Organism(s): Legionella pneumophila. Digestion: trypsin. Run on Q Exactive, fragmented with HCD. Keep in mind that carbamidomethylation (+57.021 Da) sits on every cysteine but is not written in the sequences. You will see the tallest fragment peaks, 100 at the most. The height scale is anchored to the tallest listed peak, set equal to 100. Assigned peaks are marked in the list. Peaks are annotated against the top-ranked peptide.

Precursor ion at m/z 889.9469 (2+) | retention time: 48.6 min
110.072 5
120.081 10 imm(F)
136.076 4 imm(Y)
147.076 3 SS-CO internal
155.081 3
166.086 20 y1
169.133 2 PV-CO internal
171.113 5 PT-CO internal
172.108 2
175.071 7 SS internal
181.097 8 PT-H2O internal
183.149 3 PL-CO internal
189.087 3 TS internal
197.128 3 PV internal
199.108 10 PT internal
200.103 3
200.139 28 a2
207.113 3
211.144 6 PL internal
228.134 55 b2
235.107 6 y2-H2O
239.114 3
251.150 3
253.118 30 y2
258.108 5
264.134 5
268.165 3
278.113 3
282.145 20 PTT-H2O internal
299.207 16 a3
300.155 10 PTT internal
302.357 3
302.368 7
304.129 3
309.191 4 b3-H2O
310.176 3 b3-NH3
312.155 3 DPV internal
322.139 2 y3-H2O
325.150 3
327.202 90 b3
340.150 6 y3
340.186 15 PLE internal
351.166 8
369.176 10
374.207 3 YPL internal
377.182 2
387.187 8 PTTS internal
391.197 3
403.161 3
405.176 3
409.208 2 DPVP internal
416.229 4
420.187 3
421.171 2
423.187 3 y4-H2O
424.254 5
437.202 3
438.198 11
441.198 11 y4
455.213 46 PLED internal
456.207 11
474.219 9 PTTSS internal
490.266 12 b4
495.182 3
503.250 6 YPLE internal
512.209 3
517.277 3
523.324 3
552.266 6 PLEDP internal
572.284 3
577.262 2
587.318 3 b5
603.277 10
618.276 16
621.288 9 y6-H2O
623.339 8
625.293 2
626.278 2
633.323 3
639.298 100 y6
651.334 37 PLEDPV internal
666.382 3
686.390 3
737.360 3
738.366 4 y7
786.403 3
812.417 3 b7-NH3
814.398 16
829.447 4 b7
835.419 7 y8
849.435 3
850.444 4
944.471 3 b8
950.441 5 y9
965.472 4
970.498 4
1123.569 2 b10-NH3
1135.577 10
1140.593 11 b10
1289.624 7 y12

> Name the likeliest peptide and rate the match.
NLVYPLEDPVPTTSSF (confidence 99%)

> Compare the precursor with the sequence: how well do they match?
From the calculated m/z, 889.9460, an error of +1.0 ppm follows.